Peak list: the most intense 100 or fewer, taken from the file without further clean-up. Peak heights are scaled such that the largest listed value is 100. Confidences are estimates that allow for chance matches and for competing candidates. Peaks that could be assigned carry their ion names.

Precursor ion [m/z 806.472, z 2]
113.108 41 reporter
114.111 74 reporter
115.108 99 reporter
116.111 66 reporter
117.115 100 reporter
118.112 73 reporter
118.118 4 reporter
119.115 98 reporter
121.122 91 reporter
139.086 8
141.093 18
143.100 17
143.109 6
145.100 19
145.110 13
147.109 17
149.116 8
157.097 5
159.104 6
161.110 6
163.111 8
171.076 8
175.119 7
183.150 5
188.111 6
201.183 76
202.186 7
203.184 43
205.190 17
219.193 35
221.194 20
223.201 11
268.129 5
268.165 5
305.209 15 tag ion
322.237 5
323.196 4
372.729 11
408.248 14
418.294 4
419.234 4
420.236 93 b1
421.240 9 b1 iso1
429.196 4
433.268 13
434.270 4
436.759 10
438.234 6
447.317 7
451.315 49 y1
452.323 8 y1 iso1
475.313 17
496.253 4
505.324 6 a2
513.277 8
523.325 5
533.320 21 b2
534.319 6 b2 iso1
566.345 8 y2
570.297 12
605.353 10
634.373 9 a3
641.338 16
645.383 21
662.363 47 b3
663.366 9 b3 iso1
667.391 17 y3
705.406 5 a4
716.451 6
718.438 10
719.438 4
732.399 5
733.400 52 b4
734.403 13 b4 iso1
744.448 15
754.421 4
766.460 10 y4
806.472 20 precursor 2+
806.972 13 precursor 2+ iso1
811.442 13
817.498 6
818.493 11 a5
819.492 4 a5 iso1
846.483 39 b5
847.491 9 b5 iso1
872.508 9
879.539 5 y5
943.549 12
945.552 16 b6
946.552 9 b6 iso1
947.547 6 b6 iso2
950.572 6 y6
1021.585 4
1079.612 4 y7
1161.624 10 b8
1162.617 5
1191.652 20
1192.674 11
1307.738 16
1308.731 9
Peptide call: [iTRAQ8plex]-DLEALVTDK[iTRAQ8plex] (prob. 99%)
Modifications: an iTRAQ 8-plex tag on the N-terminus and an iTRAQ 8-plex tag on K9
Theoretical neutral mass: 1610.9341 Da
Matched intensity: 63%
Species: Homo sapiens

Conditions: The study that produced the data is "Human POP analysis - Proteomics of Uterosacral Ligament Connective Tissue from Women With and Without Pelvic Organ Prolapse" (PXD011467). Sample species: Homo sapiens. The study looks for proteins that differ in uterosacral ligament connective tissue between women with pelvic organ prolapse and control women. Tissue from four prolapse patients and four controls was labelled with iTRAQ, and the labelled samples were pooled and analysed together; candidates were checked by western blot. Conditions of this sample: material: uterosacral ligament connective tissue. The sample was digested using trypsin. Instrument | Q Exactive.